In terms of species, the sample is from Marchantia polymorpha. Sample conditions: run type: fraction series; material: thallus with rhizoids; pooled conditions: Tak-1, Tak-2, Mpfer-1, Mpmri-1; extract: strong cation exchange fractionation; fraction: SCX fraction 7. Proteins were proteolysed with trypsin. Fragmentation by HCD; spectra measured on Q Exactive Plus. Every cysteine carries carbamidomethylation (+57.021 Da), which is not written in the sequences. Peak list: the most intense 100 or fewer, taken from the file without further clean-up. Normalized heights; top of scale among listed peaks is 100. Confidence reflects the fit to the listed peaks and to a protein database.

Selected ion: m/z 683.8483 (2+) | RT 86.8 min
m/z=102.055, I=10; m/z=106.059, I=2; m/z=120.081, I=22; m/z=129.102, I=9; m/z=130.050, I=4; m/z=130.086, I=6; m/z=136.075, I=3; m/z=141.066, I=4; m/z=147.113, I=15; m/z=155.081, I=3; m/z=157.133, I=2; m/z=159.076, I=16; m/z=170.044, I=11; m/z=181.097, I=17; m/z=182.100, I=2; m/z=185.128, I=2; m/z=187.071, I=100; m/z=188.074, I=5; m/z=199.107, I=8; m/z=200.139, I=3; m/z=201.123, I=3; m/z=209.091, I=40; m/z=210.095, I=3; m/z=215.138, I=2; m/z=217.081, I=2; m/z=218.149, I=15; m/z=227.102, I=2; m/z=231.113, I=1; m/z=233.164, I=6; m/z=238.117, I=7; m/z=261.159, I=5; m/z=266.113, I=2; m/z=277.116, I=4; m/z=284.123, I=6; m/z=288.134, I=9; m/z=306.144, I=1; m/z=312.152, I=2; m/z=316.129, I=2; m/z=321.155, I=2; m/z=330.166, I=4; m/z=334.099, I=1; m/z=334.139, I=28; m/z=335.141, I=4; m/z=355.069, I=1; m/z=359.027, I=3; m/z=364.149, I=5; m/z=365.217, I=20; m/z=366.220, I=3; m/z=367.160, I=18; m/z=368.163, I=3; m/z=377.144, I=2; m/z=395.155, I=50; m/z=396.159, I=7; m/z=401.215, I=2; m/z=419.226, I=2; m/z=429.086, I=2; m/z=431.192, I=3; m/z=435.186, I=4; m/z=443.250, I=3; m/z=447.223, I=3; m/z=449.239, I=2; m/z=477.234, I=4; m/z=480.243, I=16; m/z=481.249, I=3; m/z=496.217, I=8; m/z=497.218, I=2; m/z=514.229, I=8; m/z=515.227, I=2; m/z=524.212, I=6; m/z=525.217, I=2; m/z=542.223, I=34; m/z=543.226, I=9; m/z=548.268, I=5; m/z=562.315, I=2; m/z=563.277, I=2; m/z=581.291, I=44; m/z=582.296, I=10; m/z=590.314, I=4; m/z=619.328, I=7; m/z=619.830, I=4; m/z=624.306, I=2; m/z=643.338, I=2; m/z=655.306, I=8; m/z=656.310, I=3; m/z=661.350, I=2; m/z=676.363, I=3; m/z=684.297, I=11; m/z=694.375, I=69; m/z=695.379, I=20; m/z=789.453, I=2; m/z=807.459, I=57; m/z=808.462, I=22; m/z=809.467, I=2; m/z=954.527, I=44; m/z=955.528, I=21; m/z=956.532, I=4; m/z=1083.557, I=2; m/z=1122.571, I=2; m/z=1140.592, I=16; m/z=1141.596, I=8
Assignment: EPGEFLLTDFAK
Probability: 0.99
Alternative assignments: none
PTMs: none; Calculated monoisotopic mass: 1365.6816 Da; Intensity explained: 84%; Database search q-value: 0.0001; Protein: E1 ubiquitin-activating enzyme (AXG93_421s1070, A0A176VKI0); Residues: 314-325; Species: Marchantia polymorpha; Residues the ladder does not order: none
Matched peaks: 102.06 a1, 120.08 imm F, 129.10 y1-H2O, 130.09 y1-NH3, 147.11 y1, 155.08 int PG, 159.08 int GE-CO, 187.07 int GE, 188.07 int GE 13C, 199.11 a2, 200.14 y2-H2O, 201.12 y2-NH3, 209.09 b2-H2O, 210.10 b2-H2O 13C, 215.14 int LT, 217.08 int TD, 218.15 y2, 227.10 b2, 233.16 int FL-CO, 261.16 int FL, 266.11 b3-H2O, 277.12 int EF, 284.12 b3, 312.15 int LTD-H2O, 316.13 int GEF-H2O, 330.17 int LTD, 334.14 int GEF, 335.14 int GEF 13C, 364.15 int TDF, 365.22 y3, 366.22 y3 13C, 395.16 b4-H2O, 396.16 b4-H2O 13C, 431.19 int PGEF, 435.19 int TDFA, 443.25 int LLTD, 447.22 int GEFL, 477.23 int LTDF, 480.24 y4, 481.25 y4 13C, 542.22 b5-H2O, 543.23 b5-H2O 13C, 563.28 y5-H2O, 581.29 y5, 582.30 y5 13C, 619.33 y11²⁺, 619.83 y11²⁺ 13C, 655.31 b6-H2O, 656.31 b6-H2O 13C, 676.36 y6-H2O, 694.38 y6, 695.38 y6 13C, 789.45 y7-H2O, 807.46 y7, 808.46 y7 13C, 809.47 y7 13C2, 954.53 y8, 955.53 y8 13C, 956.53 y8 13C2, 1122.57 y10-H2O, 1140.59 y10, 1141.60 y10 13C